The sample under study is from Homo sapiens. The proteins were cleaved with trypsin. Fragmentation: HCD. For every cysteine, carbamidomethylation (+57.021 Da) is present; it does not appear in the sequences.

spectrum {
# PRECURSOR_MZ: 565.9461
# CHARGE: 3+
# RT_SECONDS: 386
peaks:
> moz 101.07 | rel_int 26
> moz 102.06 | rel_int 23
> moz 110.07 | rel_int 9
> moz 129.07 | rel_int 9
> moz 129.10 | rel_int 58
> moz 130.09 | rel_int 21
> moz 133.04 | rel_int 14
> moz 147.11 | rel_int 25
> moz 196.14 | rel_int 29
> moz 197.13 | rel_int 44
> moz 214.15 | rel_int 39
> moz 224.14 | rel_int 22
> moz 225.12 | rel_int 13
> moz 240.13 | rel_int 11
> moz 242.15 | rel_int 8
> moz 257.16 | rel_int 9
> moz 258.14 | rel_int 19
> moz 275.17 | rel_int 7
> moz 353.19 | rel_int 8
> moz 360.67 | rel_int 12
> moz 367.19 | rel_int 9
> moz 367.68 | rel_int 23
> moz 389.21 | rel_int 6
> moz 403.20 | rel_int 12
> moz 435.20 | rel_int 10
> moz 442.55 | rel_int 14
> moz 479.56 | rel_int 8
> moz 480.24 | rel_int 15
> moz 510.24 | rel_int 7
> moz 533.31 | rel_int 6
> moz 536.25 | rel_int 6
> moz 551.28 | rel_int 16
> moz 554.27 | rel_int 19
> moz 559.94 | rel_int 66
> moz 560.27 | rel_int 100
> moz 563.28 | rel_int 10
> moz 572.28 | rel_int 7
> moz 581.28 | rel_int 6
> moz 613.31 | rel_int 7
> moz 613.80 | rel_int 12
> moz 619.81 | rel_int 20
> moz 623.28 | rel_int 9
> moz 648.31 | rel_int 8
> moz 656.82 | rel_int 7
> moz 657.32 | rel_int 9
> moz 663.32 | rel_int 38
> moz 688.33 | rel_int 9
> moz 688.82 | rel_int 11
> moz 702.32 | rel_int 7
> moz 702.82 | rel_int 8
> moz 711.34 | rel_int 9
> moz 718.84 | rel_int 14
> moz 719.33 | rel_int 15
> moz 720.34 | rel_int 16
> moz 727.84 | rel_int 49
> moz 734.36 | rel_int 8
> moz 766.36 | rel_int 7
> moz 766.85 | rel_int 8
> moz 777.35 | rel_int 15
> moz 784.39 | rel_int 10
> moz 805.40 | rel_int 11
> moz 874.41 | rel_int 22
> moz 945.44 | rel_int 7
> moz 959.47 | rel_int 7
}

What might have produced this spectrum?
1. QLESHRAPGPSTCQK - high, 99%

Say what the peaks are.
[(147.11, "y1"), (275.17, "y2"), (435.20, "y3"), (536.25, "y4"), (623.28, "y5"), (720.34, "y6"), (360.67, "y6++"), (777.35, "y7"), (874.41, "y8"), (945.44, "y9"), (551.28, "y10++"), (619.81, "y11++"), (663.32, "y12++"), (442.55, "y12+++"), (727.84, "y13++"), (784.39, "y14++"), (242.15, "b2"), (711.34, "b13++"), (129.10, "y1-H2O"), (130.09, "y1-NH3"), (257.16, "y2-H2O"), (258.14, "y2-NH3"), (702.32, "y6-H2O"), (718.84, "y13-H2O++"), (719.33, "y13-NH3++"), (224.14, "b2-H2O"), (225.12, "b2-NH3"), (353.19, "b3-H2O"), (734.36, "b6-NH3"), (367.19, "b6-H2O++"), (367.68, "b6-NH3++"), (805.40, "b7-NH3"), (403.20, "b7-NH3++"), (959.47, "b9-NH3"), (480.24, "b9-NH3++"), (572.28, "b11-NH3++"), (702.82, "b13-NH3++"), (766.36, "b14-H2O++"), (766.85, "b14-NH3++"), (101.07, "a1"), (214.15, "a2"), (559.94, "p-H2O+++"), (560.27, "p-NH3+++"), (510.24, "internal-ESHR"), (102.06, "imm E"), (110.07, "imm H"), (133.04, "imm C(cam)")]